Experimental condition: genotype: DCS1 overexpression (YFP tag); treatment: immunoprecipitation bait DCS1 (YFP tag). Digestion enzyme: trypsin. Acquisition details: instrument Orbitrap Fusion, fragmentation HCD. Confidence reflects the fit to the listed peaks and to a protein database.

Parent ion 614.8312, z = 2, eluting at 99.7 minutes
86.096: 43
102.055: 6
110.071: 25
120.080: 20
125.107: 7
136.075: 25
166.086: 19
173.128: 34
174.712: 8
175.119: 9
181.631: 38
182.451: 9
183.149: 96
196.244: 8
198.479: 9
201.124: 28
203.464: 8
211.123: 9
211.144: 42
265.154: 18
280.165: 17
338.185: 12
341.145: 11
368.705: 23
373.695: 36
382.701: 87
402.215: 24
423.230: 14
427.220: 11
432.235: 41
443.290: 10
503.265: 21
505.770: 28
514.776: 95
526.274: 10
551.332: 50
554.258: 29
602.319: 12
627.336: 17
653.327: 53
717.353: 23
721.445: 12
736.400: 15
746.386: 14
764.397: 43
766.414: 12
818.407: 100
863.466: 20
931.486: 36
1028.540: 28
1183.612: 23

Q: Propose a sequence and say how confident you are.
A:
- LSPLTDVTHVF (99%)

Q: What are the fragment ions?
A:
818.407,y7
183.149,int PL-CO
514.776,y9(2+)
86.096,imm L/I
211.144,int PL
931.486,y8
173.128,a2
1028.540,y9
201.124,b2
505.770,y9-H2O(2+)
110.071,imm H
402.215,y3
717.353,y6
503.265,y4
120.080,imm F
166.086,y1
265.154,y2
280.165,b3-H2O
627.336,b6
338.185,int VTH
602.319,y5
427.220,int PLTD

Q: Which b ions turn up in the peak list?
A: b2 and b6.

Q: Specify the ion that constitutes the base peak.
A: The peak at m/z 818.407 comes from y7, that is, the last 7 residues (TDVTHVF), charge 1+.

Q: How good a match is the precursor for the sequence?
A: The error is -1.7 ppm, given a calculated m/z of 614.8322.